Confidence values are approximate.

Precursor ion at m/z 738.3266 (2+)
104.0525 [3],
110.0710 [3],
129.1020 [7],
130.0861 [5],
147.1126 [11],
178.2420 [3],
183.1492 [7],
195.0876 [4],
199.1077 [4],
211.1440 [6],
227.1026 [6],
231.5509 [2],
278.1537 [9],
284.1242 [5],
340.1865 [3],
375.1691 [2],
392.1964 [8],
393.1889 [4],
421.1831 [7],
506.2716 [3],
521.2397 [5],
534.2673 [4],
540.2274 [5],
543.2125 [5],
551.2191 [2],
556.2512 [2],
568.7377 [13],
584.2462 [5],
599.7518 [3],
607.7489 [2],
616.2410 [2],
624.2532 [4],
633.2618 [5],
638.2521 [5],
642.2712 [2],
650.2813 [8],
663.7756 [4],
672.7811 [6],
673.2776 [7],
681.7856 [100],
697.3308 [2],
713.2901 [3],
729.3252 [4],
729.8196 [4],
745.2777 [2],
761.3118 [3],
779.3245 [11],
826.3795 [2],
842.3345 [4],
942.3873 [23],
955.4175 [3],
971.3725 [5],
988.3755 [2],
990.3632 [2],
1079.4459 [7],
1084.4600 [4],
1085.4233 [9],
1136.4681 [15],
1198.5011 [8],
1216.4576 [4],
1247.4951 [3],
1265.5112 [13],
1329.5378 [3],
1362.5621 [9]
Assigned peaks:
- 104.0525: imm M
- 110.0710: imm H
- 129.1020: y1-H2O+
- 130.0861: y1-NH3+
- 147.1126: y1+
- 183.1492: a2+
- 195.0876: internal GH
- 199.1077: internal PE-CO
- 211.1440: b2+
- 227.1026: internal PE
- 278.1537: y2+
- 284.1242: internal PEG
- 340.1865: b3+
- 375.1691: y3-NH3+
- 392.1964: y3+
- 421.1831: internal PEGH
- 506.2716: a5+
- 521.2397: y4+
- 534.2673: b5+
- 540.2274: y8++
- 568.7377: y9++
- 584.2462: internal PEGHY
- 599.7518: b10++
- 624.2532: y10-H2O++
- 633.2618: y10++
- 650.2813: y5+
- 672.7811: y11-H2O++
- 673.2776: y11-NH3++
- 681.7856: y11++
- 697.3308: b6+
- 713.2901: internal PEGHYE
- 729.3252: precursor-H2O++
- 729.8196: precursor-NH3++
- 761.3118: y6-H2O+
- 779.3245: y6+
- 826.3795: b7+
- 942.3873: y7+
- 955.4175: b8+
- 1079.4459: y8+
- 1084.4600: b9+
- 1136.4681: y9+
- 1198.5011: b10+
- 1247.4951: y10-H2O+
- 1265.5112: y10+
- 1329.5378: b11+
- 1362.5621: y11+
Ranked matches:
* IPEGHYEEENMK	99%
PTMs: none
Formula: C63H94N16O23S
Error: -0.8 ppm
Matched intensity: 86%
Backbone bonds with an ion: 11 of 11
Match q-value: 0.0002
Observed mass: 1474.639 Da

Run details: Origin (species): Prevotella intermedia ATCC 25611 = DSM 20706. Conditions of this sample: strain: ATCC 25611. The protein sample was treated with trypsin for digestion. Spectra from Orbitrap Fusion Lumos, fragmentation method HCD.